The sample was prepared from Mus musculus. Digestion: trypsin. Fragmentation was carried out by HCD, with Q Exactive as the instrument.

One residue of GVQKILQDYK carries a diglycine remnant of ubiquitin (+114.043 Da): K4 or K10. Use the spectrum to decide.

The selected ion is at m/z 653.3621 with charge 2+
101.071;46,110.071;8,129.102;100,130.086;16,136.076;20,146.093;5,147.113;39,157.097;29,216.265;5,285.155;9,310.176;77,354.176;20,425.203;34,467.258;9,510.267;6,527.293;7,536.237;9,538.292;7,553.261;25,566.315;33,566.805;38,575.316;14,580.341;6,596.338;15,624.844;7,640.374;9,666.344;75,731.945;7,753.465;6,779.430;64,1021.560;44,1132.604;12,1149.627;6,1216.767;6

The residue carrying it is K4: GVQK(gg)ILQDYK. y2 at 310.176, y5 at 666.344 and y6 at 779.430: consistent with K4, not with K10.

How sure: high
Marked peaks:
147.113,y1
310.176,y2
425.203,y3
553.261,y4
666.344,y5
779.430,y6
1021.560,y7
1149.627,y8
575.316,y8++
624.844,y9++
157.097,b2
285.155,b3
527.293,b4
640.374,b5
753.465,b6
130.086,y1-NH3
536.237,y4-NH3
1132.604,y8-NH3
566.315,y8-H2O++
566.805,y8-NH3++
510.267,b4-NH3
129.102,a2
101.071,imm. Q
136.076,imm. Y